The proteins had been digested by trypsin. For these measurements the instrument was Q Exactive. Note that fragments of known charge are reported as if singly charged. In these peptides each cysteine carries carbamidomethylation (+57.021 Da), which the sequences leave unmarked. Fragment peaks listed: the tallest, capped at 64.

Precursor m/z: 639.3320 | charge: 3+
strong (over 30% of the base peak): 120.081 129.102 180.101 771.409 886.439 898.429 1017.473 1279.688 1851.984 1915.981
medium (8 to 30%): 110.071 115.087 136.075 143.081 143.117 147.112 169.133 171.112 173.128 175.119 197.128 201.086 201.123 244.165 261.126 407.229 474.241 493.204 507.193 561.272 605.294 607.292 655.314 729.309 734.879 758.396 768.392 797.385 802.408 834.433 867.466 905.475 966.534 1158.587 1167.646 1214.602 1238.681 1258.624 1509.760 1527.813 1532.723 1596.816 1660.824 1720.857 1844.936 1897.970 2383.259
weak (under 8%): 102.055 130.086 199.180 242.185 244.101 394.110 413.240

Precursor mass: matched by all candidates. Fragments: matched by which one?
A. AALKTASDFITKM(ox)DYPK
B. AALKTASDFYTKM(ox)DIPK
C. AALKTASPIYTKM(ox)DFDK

A fits best. Ion types: b and y; matched: 13 for A, 9 for B and 5 for C.

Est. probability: 99%
Explained peaks:
* 115.087 = a2
* 120.081 = imm(F)
* 129.102 = y1-H2O
* 130.086 = y1-NH3
* 136.075 = imm(Y)
* 143.081 = b2
* 147.112 = y1
* 244.165 = y2
* 407.229 = y3
* 605.294 = y5-CH4SO
* 758.396 = b8
* 797.385 = y6
* 834.433 = y7-CH4SO
* 898.429 = y7
* 905.475 = b9
* 1158.587 = y9
* 1509.760 = b14
* 1532.723 = y13
* 1596.816 = y14-CH4SO
* 1660.824 = y14
* 1844.936 = y16
* 1915.981 = precursor